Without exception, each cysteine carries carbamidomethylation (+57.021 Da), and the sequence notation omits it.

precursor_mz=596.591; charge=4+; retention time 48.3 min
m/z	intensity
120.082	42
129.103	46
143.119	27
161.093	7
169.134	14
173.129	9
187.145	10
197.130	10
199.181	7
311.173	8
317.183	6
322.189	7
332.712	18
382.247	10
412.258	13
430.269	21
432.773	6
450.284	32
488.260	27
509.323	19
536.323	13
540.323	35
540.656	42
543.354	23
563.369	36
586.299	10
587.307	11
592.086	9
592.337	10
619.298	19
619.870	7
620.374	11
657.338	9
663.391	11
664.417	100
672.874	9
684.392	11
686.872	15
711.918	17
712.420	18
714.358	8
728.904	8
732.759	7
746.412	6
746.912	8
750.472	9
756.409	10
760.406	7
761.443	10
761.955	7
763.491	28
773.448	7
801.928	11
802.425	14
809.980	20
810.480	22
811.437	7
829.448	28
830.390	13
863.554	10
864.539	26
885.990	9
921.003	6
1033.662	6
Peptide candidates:
1. STKLITEDKEGGLFTVTLFRK (confidence 99%)
Theoretical neutral mass: 2382.3159 Da
Cleavages seen: 13 of 20
Observed mass: 2382.335 Da
Fragment matches: 120.08 [F immonium], 129.10 [y1-H2O], 161.09 [a2], 317.18 [b3], 332.71 [y5 2+], 382.25 [y6 2+], 412.26 [b4-H2O], 430.27 [b4], 432.77 [y7 2+], 450.28 [y3], 543.35 [b5], 563.37 [y4], 592.09 [p-H2O 4+], 592.34 [p-NH3 4+], 619.87 [y11 2+], 664.42 [y5], 684.39 [y12 2+], 686.87 [b13 2+], 746.41 [b20 3+], 760.41 [b14 2+], 763.49 [y6], 773.45 [b7], 801.93 [b15-H2O 2+], 802.43 [b15-NH3 2+], 864.54 [y7], 921.00 [y16 2+]

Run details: Derived from Homo sapiens. Proteolysis: trypsin. Fragmentation was carried out by HCD.